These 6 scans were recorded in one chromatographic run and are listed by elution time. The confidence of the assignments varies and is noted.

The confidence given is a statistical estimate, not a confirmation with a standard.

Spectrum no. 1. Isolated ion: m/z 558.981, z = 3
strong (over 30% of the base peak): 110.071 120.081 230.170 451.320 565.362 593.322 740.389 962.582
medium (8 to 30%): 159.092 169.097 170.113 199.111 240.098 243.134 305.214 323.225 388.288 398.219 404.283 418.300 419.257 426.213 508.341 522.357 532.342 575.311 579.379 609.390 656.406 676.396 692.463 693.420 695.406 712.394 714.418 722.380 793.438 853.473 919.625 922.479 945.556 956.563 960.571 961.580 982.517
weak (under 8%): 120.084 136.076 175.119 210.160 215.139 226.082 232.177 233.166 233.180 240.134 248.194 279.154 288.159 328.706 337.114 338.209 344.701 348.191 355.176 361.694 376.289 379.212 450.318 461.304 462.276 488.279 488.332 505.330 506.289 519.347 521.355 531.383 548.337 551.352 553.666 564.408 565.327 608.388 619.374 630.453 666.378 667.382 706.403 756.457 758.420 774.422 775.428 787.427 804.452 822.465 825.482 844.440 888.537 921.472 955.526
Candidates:
1) (tmtpro)-NSSFLEQNK(tmtpro) [99%]
Observed mass: 1673.921 Da
Identified fragments: 120.081 [immonium F]; 305.214 [tag ion]; 348.191 [internal SFL]; 419.257 [b1+]; 451.320 [y1+]; 488.279 [b2-H2O+]; 506.289 [b2+]; 548.337 [y2-NH3+]; 565.327 [a3+]; 565.362 [y2+]; 575.311 [b3-H2O+]; 593.322 [b3+]; 676.396 [y3-NH3+]; 693.420 [y3+]; 712.394 [a4+]; 722.380 [b4-H2O+]; 740.389 [b4+]; 804.452 [y4-H2O+]; 822.465 [y4+]; 825.482 [a5+]; 853.473 [b5+]; 982.517 [b6+]

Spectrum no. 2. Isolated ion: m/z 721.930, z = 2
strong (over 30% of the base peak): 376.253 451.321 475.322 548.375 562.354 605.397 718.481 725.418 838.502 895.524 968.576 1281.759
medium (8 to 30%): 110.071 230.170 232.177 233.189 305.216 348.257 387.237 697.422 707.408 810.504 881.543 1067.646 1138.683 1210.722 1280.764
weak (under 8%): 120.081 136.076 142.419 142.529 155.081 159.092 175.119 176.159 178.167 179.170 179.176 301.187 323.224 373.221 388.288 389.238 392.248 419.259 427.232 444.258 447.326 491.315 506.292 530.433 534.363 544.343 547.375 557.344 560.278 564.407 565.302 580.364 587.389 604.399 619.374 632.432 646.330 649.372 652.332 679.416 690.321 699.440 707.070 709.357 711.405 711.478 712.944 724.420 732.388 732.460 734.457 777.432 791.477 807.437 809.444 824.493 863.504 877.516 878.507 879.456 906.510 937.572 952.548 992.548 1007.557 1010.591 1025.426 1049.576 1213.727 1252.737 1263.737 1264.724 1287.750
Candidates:
1) (tmtpro)-SVQLMEK(tmtpro) [60%]
Observed mass: 1441.845 Da
Identified fragments: 305.216 [tag ion]; 392.248 [b1+]; 451.321 [y1+]; 491.315 [b2+]; 562.354 [y2-H2O+]; 580.364 [y2+]; 619.374 [b3+]; 711.405 [y3+]; 732.460 [b4+]; 824.493 [y4+]; 863.504 [b5+]; 952.548 [y5+]; 992.548 [b6+]

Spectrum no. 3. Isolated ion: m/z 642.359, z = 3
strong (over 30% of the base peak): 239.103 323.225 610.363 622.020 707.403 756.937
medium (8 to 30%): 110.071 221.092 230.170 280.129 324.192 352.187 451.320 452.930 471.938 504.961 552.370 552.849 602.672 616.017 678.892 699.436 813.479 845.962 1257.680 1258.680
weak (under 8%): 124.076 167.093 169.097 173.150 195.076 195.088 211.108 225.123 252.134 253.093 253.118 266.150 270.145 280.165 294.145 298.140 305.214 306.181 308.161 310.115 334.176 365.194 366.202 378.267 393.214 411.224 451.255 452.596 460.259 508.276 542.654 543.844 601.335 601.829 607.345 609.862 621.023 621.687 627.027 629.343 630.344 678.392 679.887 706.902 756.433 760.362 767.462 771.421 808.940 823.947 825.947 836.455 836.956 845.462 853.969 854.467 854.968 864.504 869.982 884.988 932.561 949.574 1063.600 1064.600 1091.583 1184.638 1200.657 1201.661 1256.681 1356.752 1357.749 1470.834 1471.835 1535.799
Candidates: not identified
Observed mass: 1924.055 Da

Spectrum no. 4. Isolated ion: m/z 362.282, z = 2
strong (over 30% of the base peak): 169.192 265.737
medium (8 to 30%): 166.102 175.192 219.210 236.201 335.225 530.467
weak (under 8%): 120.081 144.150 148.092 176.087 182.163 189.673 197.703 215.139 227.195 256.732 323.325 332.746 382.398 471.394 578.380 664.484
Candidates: none found
Observed mass: 722.549 Da

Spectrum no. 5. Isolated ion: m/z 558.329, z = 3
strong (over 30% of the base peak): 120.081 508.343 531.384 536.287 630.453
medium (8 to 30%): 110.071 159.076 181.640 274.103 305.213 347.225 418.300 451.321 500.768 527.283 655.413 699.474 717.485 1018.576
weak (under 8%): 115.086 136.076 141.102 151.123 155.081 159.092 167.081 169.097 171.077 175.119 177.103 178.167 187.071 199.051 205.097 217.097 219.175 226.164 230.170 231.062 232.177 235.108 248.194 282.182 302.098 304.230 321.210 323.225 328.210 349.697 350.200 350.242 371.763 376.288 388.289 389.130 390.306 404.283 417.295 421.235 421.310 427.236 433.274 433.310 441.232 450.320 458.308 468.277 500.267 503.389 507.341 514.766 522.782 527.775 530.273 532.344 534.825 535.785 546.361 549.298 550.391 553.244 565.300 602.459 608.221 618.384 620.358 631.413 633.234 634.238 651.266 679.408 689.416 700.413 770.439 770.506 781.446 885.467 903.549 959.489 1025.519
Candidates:
1) (tmtpro)-LLVSADDFGK(tmtpro) [98%]
Observed mass: 1671.965 Da
Identified fragments: 120.081 [immonium F]; 159.076 [internal SA]; 177.103 [internal FG-CO]; 187.071 [internal AD]; 205.097 [internal FG]; 226.164 [y1++]; 231.062 [internal DD]; 274.103 [internal SAD]; 302.098 [internal ADD]; 305.213 [tag ion]; 328.210 [y3++]; 389.130 [internal SADD]; 390.306 [a1+]; 418.300 [b1+]; 433.310 [y1-H2O+]; 451.321 [y1+]; 503.389 [a2+]; 508.343 [y2+]; 531.384 [b2+]; 602.459 [a3+]; 630.453 [b3+]; 655.413 [y3+]; 699.474 [b4-H2O+]; 717.485 [b4+]; 770.439 [y4+]; 770.506 [b5-H2O+]; 885.467 [y5+]; 903.549 [b6+]; 1018.576 [b7+]; 1025.519 [y7-H2O+]

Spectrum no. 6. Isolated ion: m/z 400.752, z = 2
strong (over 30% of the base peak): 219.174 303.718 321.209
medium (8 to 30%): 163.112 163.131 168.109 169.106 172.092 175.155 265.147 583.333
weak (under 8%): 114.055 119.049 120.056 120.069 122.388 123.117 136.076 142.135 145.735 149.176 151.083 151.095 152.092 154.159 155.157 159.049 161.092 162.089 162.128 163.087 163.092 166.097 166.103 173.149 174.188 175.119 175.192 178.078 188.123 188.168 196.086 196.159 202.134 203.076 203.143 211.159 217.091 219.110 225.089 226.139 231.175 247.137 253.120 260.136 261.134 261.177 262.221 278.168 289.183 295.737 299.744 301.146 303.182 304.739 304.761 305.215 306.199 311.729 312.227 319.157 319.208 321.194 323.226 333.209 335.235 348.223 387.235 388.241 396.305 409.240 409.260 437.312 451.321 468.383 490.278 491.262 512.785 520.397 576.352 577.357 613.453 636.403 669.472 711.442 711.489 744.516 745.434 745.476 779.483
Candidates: no reliable match
Observed mass: 799.489 Da

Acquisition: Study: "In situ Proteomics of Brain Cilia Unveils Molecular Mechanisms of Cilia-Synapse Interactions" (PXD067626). The sample material stems from Mus musculus. Proteolysis: trypsin. The fragments were produced by HCD.